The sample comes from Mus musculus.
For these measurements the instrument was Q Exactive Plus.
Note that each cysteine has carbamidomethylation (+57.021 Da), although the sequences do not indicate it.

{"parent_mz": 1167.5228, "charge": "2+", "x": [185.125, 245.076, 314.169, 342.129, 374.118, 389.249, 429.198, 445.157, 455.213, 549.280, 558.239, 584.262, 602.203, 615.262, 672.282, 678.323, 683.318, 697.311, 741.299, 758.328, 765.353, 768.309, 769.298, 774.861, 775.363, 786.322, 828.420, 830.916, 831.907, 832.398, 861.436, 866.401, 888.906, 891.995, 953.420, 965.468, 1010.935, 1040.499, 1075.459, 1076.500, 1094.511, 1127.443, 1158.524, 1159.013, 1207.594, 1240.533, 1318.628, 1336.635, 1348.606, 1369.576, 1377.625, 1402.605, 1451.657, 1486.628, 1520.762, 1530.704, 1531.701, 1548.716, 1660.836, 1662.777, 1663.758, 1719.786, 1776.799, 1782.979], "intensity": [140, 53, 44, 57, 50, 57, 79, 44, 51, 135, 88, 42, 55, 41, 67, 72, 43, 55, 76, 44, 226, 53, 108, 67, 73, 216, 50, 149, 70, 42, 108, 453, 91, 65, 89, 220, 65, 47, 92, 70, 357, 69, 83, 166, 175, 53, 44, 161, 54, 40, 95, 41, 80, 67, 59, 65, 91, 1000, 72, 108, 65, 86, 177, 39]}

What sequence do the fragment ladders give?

The precursor's neutral mass is 2333.031 Da, given m/z 1167.5228 and charge 2+.

y series (read from the C-terminus; start 19.018, water plus a proton):
y ion 389.249: +370.231 = a stretch that the mass alone does not identify
y ion 549.280: +160.031 = C(+57.02)
y ion 678.323: +129.043 = E
y ion 765.353: +87.030 = S
y ion 866.401: +101.048 = T
y ion 965.468: +99.067 = V
y ion 1094.511: +129.043 = E
y ion 1207.594: +113.083 = L/I
y ion 1336.635: +129.041 = E
y ion 1451.657: +115.022 = D
y ion 1548.716: +97.059 = P
y ion 1719.786: +171.070 = a gap that fits G + N (order open)
y ion 1776.799: +57.013 = G
The whole peptide (MH+) lies 557.24 above the last y ion, matching a stretch that the mass alone does not identify

The b-ion series, read from the N-terminus, with a start of 1.007 (one proton):
b2 185.125: +184.118 = a gap that fits A + L/I (order open)
b3 314.169: +129.044 = E
b4 429.198: +115.029 = D
b5 558.239: +129.041 = E
b6 615.262: +57.023 = G
b7 672.282: +57.020 = G
b8 786.322: +114.040 = N
b ion 1127.443: +341.121 = a stretch that the mass alone does not identify
b ion 1240.533: +113.090 = L/I
b ion 1369.576: +129.043 = E

That gives {184.118}EDEGGNPDELEVTSEC{370.231}; these steps do not settle the rest. Leu and Ile weigh the same, so both are written L.

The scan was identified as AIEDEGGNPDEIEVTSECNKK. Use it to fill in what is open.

184.118: AI, 184.121 by calculation
370.231: NKK, 370.233 by calculation
Its calculated mass is 2333.033 Da, and the precursor gives 2333.031.

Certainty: firm
Interpreted peaks: 185.125: b2, 245.076: ED internal, 314.169: b3, 342.129: PDE internal, 374.118: EDE internal, 389.249: y3, 429.198: b4, 455.213: PDEI internal, 549.280: y4, 558.239: b5, 584.262: PDEIE internal, 615.262: b6, 672.282: b7, 678.323: y5, 683.318: PDEIEV internal, 758.328: a8, 765.353: y6, 768.309: b8-18, 769.298: b8-17, 774.861: y13(2+), 775.363: y13(2+) iso1, 786.322: b8, 866.401: y7, 888.906: y16(2+), 953.420: y17(2+), 965.468: y8, 1010.935: y18(2+), 1075.459: y19(2+), 1076.500: y9-18, 1094.511: y9, 1127.443: b11, 1158.524: precursor-18(2+), 1159.013: precursor-17(2+), 1207.594: y10, 1240.533: b12, 1318.628: y11-18, 1336.635: y11, 1369.576: b13, 1451.657: y12, 1530.704: y13-18, 1531.701: y13-17, 1548.716: y13, 1719.786: y15, 1776.799: y16